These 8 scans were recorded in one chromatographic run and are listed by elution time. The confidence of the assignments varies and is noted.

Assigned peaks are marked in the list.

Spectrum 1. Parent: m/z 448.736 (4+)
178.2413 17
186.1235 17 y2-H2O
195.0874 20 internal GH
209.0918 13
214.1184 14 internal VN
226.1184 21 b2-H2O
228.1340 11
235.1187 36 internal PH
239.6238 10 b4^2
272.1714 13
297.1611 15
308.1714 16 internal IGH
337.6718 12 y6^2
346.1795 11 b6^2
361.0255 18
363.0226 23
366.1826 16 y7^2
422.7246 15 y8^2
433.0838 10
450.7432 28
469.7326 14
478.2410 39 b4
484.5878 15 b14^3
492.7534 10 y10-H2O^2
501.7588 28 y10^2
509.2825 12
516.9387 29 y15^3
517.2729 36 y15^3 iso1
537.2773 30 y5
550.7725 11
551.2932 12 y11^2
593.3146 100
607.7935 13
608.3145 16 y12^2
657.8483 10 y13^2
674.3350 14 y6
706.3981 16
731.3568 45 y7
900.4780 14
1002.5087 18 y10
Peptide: DKPHVNVGTIGHVD[-18.0106]HGK [0.80]

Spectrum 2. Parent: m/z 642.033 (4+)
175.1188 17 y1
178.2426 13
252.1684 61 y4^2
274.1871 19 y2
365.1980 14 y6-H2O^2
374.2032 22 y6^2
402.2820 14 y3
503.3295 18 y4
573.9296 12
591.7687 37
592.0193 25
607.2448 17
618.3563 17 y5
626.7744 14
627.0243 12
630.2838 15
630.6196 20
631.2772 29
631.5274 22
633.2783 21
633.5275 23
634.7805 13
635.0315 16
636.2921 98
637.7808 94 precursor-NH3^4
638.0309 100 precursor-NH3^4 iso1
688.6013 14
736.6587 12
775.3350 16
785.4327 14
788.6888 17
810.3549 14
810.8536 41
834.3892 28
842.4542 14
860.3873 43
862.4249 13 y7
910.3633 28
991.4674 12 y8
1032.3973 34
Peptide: SDGVKESSESTNTTIEDEDTKVR with a calcium ion in place of two protons (+37.947 Da); the site is not settled [0.40]

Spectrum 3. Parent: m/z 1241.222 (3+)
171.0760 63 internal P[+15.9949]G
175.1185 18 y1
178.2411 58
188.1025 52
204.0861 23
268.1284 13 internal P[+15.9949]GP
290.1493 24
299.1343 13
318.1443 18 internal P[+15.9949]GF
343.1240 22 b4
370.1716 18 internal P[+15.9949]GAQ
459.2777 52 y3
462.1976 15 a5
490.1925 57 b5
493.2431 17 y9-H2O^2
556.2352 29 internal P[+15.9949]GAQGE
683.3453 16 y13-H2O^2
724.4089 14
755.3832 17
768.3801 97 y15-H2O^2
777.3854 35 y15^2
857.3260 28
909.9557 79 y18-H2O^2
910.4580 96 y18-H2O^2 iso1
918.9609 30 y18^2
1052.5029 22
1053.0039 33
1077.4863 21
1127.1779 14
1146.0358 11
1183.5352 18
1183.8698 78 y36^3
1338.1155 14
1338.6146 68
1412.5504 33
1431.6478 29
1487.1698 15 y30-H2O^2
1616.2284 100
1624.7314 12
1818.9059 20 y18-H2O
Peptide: GDP[+15.9949]GFP[+15.9949]GAQGEP[+15.9949]GSQGEPGDP[+15.9949]GLP[+15.9949]GPP[+15.9949]GLSIGDGDQRR [0.10]; else GDP[+15.9949]GFP[+15.9949]GAQGEPGSQGEP[+15.9949]GDP[+15.9949]GLP[+15.9949]GPP[+15.9949]GLSIGDGDQRR [0.10]; else GDP[+15.9949]GFPGAQGEP[+15.9949]GSQGEP[+15.9949]GDP[+15.9949]GLP[+15.9949]GPP[+15.9949]GLSIGDGDQRR [0.10]
Same sequence; the site is what is uncertain.

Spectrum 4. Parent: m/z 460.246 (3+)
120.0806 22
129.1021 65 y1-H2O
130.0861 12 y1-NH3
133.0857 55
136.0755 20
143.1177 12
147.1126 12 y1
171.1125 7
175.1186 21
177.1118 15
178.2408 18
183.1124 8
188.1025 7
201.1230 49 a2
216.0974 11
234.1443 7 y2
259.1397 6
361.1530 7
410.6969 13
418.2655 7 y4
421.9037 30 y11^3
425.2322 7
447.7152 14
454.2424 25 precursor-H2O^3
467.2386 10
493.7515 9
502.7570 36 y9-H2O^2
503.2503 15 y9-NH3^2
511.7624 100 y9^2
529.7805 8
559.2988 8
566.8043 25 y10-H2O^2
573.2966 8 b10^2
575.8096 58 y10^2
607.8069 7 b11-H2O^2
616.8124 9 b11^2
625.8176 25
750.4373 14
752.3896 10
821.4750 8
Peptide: DLKPENLLLASK, carrying a calcium ion in place of two protons (+37.947 Da) at an undetermined site [0.40]

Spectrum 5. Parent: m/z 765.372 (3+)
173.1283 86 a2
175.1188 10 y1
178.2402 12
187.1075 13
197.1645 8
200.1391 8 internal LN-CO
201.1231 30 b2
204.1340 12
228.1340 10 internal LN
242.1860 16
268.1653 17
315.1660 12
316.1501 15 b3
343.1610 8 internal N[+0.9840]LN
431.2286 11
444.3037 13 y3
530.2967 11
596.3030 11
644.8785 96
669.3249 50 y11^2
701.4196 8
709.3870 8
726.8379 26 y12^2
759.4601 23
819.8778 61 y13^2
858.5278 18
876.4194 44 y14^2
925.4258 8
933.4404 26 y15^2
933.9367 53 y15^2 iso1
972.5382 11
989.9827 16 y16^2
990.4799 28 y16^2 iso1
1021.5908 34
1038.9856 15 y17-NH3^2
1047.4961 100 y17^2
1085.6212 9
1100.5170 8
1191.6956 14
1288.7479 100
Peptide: TVN[+0.9840]LNLWDTAGQEEYDRLR [0.60]; else TVNLN[+0.9840]LWDTAGQEEYDRLR [0.40]
Same sequence; the site is what is uncertain.
Species: Homo sapiens

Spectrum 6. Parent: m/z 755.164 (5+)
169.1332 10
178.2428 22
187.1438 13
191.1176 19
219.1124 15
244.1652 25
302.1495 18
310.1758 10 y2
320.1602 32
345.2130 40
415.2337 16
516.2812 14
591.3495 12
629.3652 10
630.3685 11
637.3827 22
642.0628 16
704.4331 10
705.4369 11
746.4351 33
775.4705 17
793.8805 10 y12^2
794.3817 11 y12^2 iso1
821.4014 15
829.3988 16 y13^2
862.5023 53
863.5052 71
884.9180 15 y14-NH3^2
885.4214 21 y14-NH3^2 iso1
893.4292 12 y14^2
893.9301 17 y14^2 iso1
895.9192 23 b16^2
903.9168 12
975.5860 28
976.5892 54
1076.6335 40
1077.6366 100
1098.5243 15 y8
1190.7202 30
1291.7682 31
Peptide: LGSNDKEIMKELMEN[+0.9840]GPVQALM[+15.9949]EVHEDFFLYK [0.50]; else LGSN[+0.9840]DKEIMKELMENGPVQALM[+15.9949]EVHEDFFLYK [0.10]

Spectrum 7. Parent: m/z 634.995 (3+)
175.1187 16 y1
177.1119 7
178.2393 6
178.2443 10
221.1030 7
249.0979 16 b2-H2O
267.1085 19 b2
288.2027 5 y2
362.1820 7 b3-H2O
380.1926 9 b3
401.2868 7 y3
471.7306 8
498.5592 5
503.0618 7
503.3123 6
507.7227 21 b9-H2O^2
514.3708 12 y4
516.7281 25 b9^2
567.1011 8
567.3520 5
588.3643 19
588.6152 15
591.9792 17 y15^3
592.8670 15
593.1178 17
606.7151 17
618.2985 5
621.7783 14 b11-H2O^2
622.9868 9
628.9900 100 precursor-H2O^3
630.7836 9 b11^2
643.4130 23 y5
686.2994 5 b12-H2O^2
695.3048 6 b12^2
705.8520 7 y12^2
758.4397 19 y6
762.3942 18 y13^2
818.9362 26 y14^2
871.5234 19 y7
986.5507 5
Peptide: EHLLMALADLDELLIR and a potassium ion in place of a proton (+37.956 Da), position not fixed by the fragments [0.90]
Species: Homo sapiens

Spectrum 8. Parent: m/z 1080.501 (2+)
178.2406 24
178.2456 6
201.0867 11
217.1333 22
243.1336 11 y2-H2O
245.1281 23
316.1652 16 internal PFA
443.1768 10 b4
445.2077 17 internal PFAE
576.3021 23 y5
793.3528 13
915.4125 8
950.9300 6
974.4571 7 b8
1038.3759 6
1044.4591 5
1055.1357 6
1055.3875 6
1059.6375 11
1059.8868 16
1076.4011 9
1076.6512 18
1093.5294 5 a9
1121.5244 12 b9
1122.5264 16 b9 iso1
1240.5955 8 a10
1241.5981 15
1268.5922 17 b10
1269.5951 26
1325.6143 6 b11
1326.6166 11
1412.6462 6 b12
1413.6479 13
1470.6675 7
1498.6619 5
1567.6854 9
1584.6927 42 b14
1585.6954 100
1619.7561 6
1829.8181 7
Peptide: SPEEVFREFFGSGDPFAEL [0.90]
Calculated monoisotopic mass: 2158.9848 Da; Species: Homo sapiens; Order taken from the database: S1-E4, V5-E8, G13-D14, P15-L19

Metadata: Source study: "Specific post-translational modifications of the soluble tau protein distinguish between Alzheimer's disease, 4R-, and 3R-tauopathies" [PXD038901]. This one is from Homo sapiens. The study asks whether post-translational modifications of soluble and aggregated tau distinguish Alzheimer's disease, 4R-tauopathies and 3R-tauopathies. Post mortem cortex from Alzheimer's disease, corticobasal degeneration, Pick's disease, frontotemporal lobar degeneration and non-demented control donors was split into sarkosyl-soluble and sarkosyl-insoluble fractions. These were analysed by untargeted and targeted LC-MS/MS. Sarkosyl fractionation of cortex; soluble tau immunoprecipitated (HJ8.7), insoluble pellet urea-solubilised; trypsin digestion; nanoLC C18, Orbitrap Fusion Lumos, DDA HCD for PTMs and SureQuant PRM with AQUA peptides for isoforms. Conditions of this sample: material: post mortem brain cortex. Digestion: trypsin. Spectra from Orbitrap Fusion Lumos, fragmentation method HCD.